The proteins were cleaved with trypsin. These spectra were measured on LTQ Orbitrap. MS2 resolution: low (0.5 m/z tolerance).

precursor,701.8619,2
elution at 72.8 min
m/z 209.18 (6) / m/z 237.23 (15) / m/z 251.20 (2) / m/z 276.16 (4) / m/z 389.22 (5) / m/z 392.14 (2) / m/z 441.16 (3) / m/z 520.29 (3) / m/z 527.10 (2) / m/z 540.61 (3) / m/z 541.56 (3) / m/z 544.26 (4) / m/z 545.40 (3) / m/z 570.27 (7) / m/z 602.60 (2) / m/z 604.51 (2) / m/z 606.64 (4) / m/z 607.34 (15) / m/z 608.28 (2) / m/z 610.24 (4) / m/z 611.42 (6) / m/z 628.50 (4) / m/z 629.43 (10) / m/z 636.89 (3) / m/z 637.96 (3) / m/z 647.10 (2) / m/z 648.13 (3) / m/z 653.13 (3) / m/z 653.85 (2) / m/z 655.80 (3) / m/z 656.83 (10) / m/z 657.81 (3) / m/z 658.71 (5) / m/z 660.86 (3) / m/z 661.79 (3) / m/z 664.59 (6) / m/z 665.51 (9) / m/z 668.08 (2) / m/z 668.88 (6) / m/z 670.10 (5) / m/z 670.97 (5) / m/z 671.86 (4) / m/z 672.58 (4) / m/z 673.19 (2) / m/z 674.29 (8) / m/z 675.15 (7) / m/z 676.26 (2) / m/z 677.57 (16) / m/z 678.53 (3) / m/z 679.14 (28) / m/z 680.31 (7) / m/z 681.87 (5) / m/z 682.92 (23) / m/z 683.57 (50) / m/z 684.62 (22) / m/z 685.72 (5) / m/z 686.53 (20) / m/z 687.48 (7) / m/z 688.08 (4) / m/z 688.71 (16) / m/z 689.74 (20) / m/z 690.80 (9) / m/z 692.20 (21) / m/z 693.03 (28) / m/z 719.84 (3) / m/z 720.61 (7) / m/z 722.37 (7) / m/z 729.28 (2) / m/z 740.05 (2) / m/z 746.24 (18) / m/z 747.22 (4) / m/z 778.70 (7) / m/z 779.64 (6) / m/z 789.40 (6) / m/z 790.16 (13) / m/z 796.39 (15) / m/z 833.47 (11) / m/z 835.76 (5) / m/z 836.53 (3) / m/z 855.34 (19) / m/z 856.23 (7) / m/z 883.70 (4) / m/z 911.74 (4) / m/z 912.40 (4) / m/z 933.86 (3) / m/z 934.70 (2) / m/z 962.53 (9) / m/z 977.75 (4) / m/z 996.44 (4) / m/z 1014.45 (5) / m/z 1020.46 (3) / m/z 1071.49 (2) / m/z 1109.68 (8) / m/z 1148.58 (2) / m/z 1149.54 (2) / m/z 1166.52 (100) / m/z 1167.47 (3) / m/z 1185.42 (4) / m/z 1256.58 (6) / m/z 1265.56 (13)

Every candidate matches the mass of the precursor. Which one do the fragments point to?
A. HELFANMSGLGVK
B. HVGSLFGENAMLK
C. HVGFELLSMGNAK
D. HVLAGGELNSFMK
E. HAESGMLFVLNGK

Candidate C. Counting the matched b and y ions gives 4 for A, 6 for B, 20 for C, 8 for D and 6 for E.

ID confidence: firm
Annotated peaks: a2 at 209.18, b2 at 237.23, b3-H2O at 276.16, y4 at 389.22, b4 at 441.16, y5 at 520.29, b5 at 570.27, y6 at 607.34, y6 isotope at 608.28, b6-H2O at 665.51, b6 at 683.57, b6 isotope at 684.62, parent-H2O^2+ at 693.03, b7 at 796.39, y8 at 833.47, y9 at 962.53, b9-H2O at 996.44, b9 at 1014.45, b10 at 1071.49, y10 at 1109.68, y11-H2O at 1148.58, y11 at 1166.52, b12 at 1256.58, y12 at 1265.56